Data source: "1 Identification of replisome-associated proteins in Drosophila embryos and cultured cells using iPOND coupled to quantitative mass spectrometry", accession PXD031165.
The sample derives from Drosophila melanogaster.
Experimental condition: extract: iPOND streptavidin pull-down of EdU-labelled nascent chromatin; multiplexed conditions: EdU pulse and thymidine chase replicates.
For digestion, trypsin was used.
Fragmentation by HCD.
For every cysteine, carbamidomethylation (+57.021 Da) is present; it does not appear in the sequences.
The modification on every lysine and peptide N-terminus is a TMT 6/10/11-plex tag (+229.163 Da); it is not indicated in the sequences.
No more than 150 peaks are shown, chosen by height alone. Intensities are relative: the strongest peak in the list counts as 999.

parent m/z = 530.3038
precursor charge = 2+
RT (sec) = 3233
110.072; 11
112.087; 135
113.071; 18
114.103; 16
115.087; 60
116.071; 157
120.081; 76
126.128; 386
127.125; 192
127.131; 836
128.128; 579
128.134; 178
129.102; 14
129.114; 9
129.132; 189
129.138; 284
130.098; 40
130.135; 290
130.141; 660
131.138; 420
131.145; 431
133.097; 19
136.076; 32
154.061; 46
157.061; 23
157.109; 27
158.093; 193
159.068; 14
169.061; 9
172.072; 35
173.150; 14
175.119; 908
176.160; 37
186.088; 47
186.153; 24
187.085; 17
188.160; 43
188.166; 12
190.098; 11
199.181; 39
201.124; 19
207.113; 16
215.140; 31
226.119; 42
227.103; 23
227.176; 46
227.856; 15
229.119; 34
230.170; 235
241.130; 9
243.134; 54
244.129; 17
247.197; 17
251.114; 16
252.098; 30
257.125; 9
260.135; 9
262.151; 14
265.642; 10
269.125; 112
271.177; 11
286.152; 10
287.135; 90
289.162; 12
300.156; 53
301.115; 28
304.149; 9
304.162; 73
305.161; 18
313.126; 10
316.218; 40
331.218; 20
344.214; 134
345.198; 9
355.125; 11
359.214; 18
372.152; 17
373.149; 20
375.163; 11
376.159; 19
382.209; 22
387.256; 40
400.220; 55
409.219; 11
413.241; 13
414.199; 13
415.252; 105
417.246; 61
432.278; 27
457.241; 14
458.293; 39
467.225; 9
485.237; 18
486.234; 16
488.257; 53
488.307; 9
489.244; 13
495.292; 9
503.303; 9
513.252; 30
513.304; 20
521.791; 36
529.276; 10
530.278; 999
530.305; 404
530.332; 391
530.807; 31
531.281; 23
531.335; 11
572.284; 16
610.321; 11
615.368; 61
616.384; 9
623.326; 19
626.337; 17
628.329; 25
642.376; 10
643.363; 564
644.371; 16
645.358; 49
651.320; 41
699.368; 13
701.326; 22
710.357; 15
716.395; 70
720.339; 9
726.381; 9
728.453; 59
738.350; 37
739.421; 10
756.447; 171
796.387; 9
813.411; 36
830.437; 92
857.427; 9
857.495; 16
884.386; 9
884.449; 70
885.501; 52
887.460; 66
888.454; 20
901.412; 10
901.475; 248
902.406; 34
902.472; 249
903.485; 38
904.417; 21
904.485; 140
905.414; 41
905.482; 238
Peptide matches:
1) NADLLER	95%
Theoretical neutral mass: 1058.5923 Da
Fragment annotation: 175.12 [y1], 304.16 [y2], 417.25 [y3], 645.36 [y5], 716.40 [y6], 344.21 [b1], 415.25 [b2], 643.36 [b4], 756.45 [b5], 157.11 [y1-H2O], 158.09 [y1-NH3], 286.15 [y2-H2O], 287.14 [y2-NH3], 400.22 [y3-NH3], 513.30 [y4-NH3], 628.33 [y5-NH3], 699.37 [y6-NH3], 513.25 [b3-NH3], 626.34 [b4-NH3], 739.42 [b5-NH3], 316.22 [a1], 387.26 [a2], 615.37 [a4], 728.45 [a5], 521.79 [precursor-NH3²⁺], 530.31 [precursor²⁺], 199.18 [LL-CO internal], 201.12 [DL-CO internal], 215.14 [LE-CO internal], 227.18 [LL internal], 229.12 [DL internal], 243.13 [LE internal], 300.16 [ADL internal], 413.24 [ADLL internal], 112.09 [immonium R-NH3], 129.11 [immonium R], 230.17 [tag ion], 126.13 [tag reporter], 127.13 [tag reporter], 127.13 [tag reporter], 128.13 [tag reporter], 128.13 [tag reporter], 129.13 [tag reporter], 129.14 [tag reporter], 130.14 [tag reporter], 130.14 [tag reporter], 131.14 [tag reporter], 131.15 [tag reporter], 530.81 [precursor²⁺+i], 644.37 [b4+i]